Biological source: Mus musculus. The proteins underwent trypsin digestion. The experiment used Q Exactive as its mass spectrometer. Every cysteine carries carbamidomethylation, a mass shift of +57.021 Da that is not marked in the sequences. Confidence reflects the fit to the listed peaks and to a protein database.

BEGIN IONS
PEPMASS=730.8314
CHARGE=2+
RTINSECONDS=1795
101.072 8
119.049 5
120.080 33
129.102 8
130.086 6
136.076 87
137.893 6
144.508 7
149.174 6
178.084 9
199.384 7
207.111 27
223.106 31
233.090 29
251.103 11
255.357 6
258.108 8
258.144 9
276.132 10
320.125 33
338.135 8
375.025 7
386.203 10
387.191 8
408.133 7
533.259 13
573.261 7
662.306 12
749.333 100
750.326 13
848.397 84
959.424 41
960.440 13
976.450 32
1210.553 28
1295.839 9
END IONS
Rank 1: YSSFQVSEEQEK (secure)
Mods: none
Chemical formula: C63H93N15O25
Monoisotopic mass: 1459.6467 Da
Precursor mass error: +1.1 ppm
Intensity explained: 81%
Bonds covered: 7 of 11
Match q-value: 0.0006
Precursor neutral mass: 1459.648 Da
Residues the ladder does not order: Y1-S2, E9-K12
Fragment ions: Imm-Q at 101.072 | Imm-F at 120.080 | y1-H2O at 129.102 | y1-NH3 at 130.086 | Imm-Y at 136.076 | a2 at 223.106 | b2-H2O at 233.090 | b2 at 251.103 | int EQ at 258.108 | y2-H2O at 258.144 | b3-H2O at 320.125 | b3 at 338.135 | y3-H2O at 386.203 | y3-NH3 at 387.191 | y4 at 533.259 | y5 at 662.306 | y6 at 749.333 | y7 at 848.397 | y8-NH3 at 959.424 | y8 at 976.450 | y10 at 1210.553